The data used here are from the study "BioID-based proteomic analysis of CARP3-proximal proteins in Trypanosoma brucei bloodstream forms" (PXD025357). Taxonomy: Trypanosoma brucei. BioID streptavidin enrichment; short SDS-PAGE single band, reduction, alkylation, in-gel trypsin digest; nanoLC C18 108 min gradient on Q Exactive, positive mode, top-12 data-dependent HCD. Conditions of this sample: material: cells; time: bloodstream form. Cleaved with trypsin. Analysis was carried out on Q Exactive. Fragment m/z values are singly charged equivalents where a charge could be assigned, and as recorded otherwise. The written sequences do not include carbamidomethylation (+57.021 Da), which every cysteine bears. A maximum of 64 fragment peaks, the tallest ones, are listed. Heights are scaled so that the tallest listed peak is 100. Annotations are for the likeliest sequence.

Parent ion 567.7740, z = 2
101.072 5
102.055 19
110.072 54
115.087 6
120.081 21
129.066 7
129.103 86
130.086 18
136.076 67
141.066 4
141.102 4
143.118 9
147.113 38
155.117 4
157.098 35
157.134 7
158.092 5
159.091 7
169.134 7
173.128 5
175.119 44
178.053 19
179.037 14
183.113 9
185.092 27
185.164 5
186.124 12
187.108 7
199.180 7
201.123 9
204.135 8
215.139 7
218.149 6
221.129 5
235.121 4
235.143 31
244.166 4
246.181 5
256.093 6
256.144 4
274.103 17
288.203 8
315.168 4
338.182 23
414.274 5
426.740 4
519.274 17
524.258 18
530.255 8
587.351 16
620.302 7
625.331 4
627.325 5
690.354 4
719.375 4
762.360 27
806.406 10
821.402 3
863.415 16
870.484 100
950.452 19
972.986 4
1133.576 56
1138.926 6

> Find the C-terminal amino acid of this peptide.
Lysine, written K.

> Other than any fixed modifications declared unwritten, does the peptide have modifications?
Modifications to report: none.

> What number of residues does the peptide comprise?
Peptide length = 11 residues.

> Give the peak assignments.
y1 +K = 147.113, y2 +G = 204.135, y5 +TWE = 620.302, y6 +V = 719.375, y7 +S = 806.406, y8 +G = 863.415, y9 +S = 950.452, y10 2+ +P = 524.258, b2 +SP = 185.092, y1-H2O = 129.103, y1-NH3 = 130.086, y2-H2O = 186.124, y2-NH3 = 187.108, y3-H2O = 315.168, a2 = 157.098, Imm-E = 102.055, Imm-W = 159.091

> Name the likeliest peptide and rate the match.
SPSGSVTWEGK, near certain, 99%

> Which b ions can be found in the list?
b2.

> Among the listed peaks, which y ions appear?
y1, y2, y5, y6, y7, y8, y9 and y10.